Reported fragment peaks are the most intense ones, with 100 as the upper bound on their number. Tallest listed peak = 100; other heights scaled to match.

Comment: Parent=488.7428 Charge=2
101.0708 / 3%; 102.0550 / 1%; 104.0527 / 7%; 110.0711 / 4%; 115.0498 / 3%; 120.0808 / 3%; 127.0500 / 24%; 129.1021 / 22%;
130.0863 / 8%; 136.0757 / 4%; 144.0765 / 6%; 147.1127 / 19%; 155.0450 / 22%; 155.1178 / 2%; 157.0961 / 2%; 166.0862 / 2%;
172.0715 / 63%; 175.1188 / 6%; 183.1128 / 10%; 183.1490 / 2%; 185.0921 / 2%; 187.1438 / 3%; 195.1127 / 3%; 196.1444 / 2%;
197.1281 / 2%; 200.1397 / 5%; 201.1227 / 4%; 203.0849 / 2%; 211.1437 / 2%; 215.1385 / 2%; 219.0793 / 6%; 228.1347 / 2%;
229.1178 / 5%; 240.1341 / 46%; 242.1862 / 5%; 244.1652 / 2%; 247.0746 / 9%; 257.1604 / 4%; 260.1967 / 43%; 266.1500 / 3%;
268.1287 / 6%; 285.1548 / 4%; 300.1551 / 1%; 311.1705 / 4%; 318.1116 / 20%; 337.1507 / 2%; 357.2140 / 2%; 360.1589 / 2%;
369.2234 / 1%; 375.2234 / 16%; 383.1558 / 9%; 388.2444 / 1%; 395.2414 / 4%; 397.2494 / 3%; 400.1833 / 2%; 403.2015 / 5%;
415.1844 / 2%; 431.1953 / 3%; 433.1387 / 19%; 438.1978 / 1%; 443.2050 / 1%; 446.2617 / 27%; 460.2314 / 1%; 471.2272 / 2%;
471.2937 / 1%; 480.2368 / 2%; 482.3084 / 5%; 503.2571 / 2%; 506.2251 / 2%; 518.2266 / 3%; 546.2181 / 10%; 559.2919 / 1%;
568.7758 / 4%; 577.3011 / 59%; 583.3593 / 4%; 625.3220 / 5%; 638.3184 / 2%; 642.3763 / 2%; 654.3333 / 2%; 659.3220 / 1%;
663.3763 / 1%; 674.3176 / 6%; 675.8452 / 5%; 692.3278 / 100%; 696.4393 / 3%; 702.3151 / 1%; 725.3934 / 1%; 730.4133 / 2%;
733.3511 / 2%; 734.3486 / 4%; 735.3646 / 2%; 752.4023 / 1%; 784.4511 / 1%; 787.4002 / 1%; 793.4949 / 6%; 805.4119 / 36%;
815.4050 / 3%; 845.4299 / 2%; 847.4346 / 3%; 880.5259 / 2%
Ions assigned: 147.1127 (y1+), 260.1967 (y2+), 375.2234 (y3+), 446.2617 (y4+), 577.3011 (y5+), 692.3278 (y6+), 805.4119 (y7+), 460.2314 (y8++), 172.0715 (b2+), 285.1548 (b3+), 400.1833 (b4+), 129.1021 (y1-H2O+), 130.0863 (y1-NH3+), 242.1862 (y2-H2O+), 357.2140 (y3-H2O+), 559.2919 (y5-H2O+), 674.3176 (y6-H2O+), 787.4002 (y7-H2O+), 155.0450 (b2-NH3+), 268.1287 (b3-NH3+), 383.1558 (b4-NH3+), 144.0765 (a2+), 257.1604 (a3+), 200.1397 (internal NI-CO), 201.1227 (internal ID-CO), 203.0849 (internal MA), 219.0793 (internal DM-CO), 228.1347 (internal NI), 229.1178 (internal ID), 247.0746 (internal DM), 300.1551 (internal ADL), 318.1116 (internal DMA), 360.1589 (internal IDM), 431.1953 (internal IDMA), 433.1387 (internal DMAD), 104.0527 (Imm-M)
ID: GNIDMADLK, probability 0.99
Explained intensity: 69%
Cleavages seen: 8 of 8
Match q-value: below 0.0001
Protein match: Glycine dehydrogenase (decarboxylating) (gcvP, B2UNH4)
Organism: Akkermansia muciniphila
Neutral mass: 975.471 Da
Order not fixed by the main ion series: none

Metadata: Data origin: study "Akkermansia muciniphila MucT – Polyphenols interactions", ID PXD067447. Sample species: Akkermansia muciniphila ATCC BAA-835. Experimental condition: strain: MucT (ATCC BAA-835); material: cells; medium: basal medium; treatment: vehicle control; time: 21 h. Peptides were generated by digestion with trypsin. MS2 spectra: HCD, acquired on Orbitrap Exploris 480.